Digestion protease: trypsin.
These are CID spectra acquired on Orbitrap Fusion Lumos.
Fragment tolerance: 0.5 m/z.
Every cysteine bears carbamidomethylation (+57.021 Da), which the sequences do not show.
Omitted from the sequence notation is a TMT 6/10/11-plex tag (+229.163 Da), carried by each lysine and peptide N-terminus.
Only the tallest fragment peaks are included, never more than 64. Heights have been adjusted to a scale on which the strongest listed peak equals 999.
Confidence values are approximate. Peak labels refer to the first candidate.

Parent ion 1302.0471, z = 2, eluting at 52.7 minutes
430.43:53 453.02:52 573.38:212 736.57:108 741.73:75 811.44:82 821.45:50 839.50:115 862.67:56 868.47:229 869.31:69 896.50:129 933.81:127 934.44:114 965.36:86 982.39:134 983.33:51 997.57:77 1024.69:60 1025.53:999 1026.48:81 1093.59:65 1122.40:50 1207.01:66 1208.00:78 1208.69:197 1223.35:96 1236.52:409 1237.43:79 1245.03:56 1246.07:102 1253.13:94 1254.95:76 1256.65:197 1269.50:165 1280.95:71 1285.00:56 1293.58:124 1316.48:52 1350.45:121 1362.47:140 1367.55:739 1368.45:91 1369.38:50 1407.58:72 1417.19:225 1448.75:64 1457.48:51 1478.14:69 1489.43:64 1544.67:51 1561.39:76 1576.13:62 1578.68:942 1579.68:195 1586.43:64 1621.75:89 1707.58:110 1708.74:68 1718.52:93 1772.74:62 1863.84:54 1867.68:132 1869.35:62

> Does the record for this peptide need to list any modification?
Modifications to report: none.

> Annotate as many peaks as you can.
811.44 y6 | 982.39 y8 +NG | 1367.55 y11 +PCQ | 1578.68 y13 +PN | 1707.58 y14 +E | 1867.68 y15 +C | 934.44 y15++ | 573.38 b3 +DID | 736.57 b4 +Y | 896.50 b5 +C | 1025.53 b6 +E | 1122.40 b7 +P | 1236.52 b8 +N | 1621.75 b11 +PCQ | 1863.84 b14 +NGA | 965.36 y8-NH3 | 1093.59 y9-NH3 | 1350.45 y11-NH3 | 1316.48 b9-NH3 | 430.43 a2 | 997.57 a6 | 1208.69 a8 | 868.47 y7 or a5 | 983.33 y8 isotope | 1026.48 b6 isotope | 1237.43 b8 isotope | 1368.45 y11 isotope | 1579.68 y13 isotope | 1708.74 y14 isotope

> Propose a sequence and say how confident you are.
DIDYCEPNPCQNGAQCYNR
Estimated confidence: high

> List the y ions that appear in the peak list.
y6, y8, y11, y13, y14 and y15.